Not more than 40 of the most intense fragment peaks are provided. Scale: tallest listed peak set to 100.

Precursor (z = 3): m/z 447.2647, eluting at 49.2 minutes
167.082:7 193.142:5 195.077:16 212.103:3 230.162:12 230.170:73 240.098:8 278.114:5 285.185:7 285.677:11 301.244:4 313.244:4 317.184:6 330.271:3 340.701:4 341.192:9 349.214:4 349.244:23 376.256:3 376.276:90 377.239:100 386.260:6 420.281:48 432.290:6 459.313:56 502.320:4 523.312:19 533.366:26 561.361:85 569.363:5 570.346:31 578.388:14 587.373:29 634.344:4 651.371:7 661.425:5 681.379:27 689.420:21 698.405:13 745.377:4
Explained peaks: [(376.276, "y1 +K[TMT6plex]"), (523.312, "y2 +M[Oxidation]"), (651.371, "y3 +Q"), (377.239, "b1 +[TMT6plex]-F"), (561.361, "b3 +AI"), (689.420, "b4 +Q"), (459.313, "y2-CH4SO"), (587.373, "y3-CH4SO"), (634.344, "y3-NH3"), (349.244, "a1"), (420.281, "a2"), (533.366, "a3"), (661.425, "a4"), (230.170, "whole tag")]
Suggested sequence: [TMT6plex]-FAIQQM[Oxidation]K[TMT6plex]
Assignment confidence: 98%
Alternatives: none in contention
Modified residues: a TMT 6/10/11-plex tag on the N-terminus, oxidation on M6 and a TMT 6/10/11-plex tag on K7
Elemental formula: C55[13C]8H104N12[15N]2O15S
Theoretical neutral mass: 1338.7735 Da
Precursor mass error: -0.9 ppm
Bonds covered: 5 of 6
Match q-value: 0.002
Neutral mass: 1338.772 Da
Order not shown by the fragments: A2-I3

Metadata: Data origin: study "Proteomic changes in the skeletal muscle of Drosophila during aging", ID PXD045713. The sample is from Drosophila melanogaster. The sample: run type: fraction series; strain: w1118; material: thorax (skeletal muscle), male; mixed conditions: age 1 week and 8 weeks; fraction: 13. The sample was digested using trypsin. Tandem mass spectra were obtained on Orbitrap Fusion by means of HCD fragmentation.